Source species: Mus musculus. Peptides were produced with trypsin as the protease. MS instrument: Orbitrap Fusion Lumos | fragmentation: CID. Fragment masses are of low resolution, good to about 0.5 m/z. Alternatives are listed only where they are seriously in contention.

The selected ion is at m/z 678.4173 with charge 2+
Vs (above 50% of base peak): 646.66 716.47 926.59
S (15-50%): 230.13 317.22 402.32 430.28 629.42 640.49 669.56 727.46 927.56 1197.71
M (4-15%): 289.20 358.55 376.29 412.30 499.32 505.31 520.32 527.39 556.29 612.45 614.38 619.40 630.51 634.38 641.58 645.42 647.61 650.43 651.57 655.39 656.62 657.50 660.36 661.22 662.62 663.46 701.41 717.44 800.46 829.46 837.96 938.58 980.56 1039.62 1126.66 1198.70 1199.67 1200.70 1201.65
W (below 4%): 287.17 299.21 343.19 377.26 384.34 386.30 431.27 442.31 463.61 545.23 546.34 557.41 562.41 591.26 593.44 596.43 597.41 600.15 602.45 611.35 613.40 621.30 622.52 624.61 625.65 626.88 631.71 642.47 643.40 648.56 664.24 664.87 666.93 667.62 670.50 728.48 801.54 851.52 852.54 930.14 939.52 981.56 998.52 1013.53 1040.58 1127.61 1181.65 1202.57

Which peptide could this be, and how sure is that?
[TMT6plex]-SLPLPNEK[TMT6plex] (confident)

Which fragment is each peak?
a1 289.20, b1 317.22, y1 376.29, y1 isotope 377.26, a2 402.32, b2-H2O 412.30, b2 430.28, b2 isotope 431.27, a3 499.32, y2 505.31, b3 527.39, a4 612.45, y3 619.40, b4-H2O 622.52, b4 640.49, b4 isotope 641.58, p-H2O 2+ 669.56, y4 716.47, y4 isotope 717.44, y5 829.46, b6 851.52, y6 926.59, y6 isotope 927.56, b7 980.56, b7 isotope 981.56, y7 1039.62, y7 isotope 1040.58